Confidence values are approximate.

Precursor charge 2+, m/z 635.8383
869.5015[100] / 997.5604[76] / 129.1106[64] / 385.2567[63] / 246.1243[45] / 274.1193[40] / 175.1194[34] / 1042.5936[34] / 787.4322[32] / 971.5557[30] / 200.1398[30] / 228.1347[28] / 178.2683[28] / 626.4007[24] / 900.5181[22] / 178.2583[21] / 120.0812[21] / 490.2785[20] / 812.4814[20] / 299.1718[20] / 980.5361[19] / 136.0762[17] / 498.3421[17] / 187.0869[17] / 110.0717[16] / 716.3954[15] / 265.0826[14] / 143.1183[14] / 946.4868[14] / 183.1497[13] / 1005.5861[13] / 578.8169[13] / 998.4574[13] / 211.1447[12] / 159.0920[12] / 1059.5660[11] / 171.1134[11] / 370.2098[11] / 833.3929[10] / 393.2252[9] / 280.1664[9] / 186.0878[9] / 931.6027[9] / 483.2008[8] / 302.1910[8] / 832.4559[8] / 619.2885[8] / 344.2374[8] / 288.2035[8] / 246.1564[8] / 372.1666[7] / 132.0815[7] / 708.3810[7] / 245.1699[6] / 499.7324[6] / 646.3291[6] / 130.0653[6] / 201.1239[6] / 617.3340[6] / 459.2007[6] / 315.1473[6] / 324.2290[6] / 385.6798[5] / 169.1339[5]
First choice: SWQGWQIPIR
Assignment confidence: confident, 99%
Could also be: -
PTMs: none
Monoisotopic mass: 1269.6618 Da
Precursor error: +0.2 ppm
Cleavages seen: 8 of 9
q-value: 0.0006
Organism: Rhizobium etli
Measured neutral mass: 1269.662 Da
Order not shown by the fragments: S1-W2
Identified fragments:
869.5015[100] = y7 / 997.5604[76] = y8 / 129.1106[64] = unassigned / 385.2567[63] = y3 / 246.1243[45] = a2 / 274.1193[40] = b2 / 175.1194[34] = y1 / 1042.5936[34] = unassigned / 787.4322[32] = unassigned / 971.5557[30] = unassigned / 200.1398[30] = unassigned / 228.1347[28] = unassigned / 178.2683[28] = unassigned / 626.4007[24] = y5 / 900.5181[22] = unassigned / 178.2583[21] = unassigned / 120.0812[21] = unassigned / 490.2785[20] = unassigned / 812.4814[20] = y6 / 299.1718[20] = unassigned / 980.5361[19] = y8-NH3 / 136.0762[17] = unassigned / 498.3421[17] = y4 / 187.0869[17] = unassigned / 110.0717[16] = unassigned / 716.3954[15] = unassigned / 265.0826[14] = unassigned / 143.1183[14] = unassigned / 946.4868[14] = unassigned / 183.1497[13] = unassigned / 1005.5861[13] = unassigned / 578.8169[13] = unassigned / 998.4574[13] = unassigned / 211.1447[12] = unassigned / 159.0920[12] = imm(W) / 1059.5660[11] = unassigned / 171.1134[11] = unassigned / 370.2098[11] = unassigned / 833.3929[10] = unassigned / 393.2252[9] = unassigned / 280.1664[9] = unassigned / 186.0878[9] = unassigned / 931.6027[9] = unassigned / 483.2008[8] = unassigned / 302.1910[8] = unassigned / 832.4559[8] = unassigned / 619.2885[8] = unassigned / 344.2374[8] = unassigned / 288.2035[8] = y2 / 246.1564[8] = unassigned / 372.1666[7] = int(WQG) / 132.0815[7] = unassigned / 708.3810[7] = unassigned / 245.1699[6] = unassigned / 499.7324[6] = unassigned / 646.3291[6] = unassigned / 130.0653[6] = unassigned / 201.1239[6] = unassigned / 617.3340[6] = unassigned / 459.2007[6] = b4 / 315.1473[6] = unassigned / 324.2290[6] = int(IPI) / 385.6798[5] = unassigned / 169.1339[5] = unassigned

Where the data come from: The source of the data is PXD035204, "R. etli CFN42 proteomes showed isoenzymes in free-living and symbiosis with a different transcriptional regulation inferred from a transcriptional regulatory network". The sample is from Rhizobium etli CFN 42. The digest was prepared with trypsin. The instrument in this experiment was LTQ; ions were fragmented by HCD.